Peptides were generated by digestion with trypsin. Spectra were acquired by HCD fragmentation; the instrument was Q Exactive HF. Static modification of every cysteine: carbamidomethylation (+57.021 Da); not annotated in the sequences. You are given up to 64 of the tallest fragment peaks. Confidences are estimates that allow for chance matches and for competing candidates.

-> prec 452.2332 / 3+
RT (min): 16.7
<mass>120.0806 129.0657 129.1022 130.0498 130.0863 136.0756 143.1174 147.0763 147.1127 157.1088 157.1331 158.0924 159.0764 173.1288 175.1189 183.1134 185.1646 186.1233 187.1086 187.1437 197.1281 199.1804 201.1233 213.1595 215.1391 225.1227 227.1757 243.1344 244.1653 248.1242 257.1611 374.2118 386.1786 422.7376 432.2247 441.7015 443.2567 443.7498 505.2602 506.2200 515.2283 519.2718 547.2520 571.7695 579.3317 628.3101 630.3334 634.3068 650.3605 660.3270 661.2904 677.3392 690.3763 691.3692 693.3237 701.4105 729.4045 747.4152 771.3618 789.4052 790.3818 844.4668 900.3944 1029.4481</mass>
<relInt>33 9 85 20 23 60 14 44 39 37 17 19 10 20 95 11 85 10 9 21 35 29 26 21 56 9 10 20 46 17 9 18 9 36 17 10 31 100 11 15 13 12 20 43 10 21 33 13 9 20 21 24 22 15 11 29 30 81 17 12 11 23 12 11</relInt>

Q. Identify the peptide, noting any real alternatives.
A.
#1 VLLEEHEKETQ, confident

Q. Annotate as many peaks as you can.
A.
- 147.0763: y1 +Q
- 248.1242: y2 +T
- 505.2602: y4 +KE
- 634.3068: y5 +E
- 771.3618: y6 +H
- 1029.4481: y8 +EE
- 515.2283: y8^2
- 571.7695: y9^2 +L
- 628.3101: y10^2 +L
- 213.1595: b2 +VL
- 129.0657: y1-H2O
- 130.0498: y1-NH3
- 441.7015: y7-H2O^2
- 506.2200: y8-H2O^2
- 185.1646: a2

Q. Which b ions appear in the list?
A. b2.

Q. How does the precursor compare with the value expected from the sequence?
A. With a calculated m/z of 452.2331, the error comes to +0.1 ppm.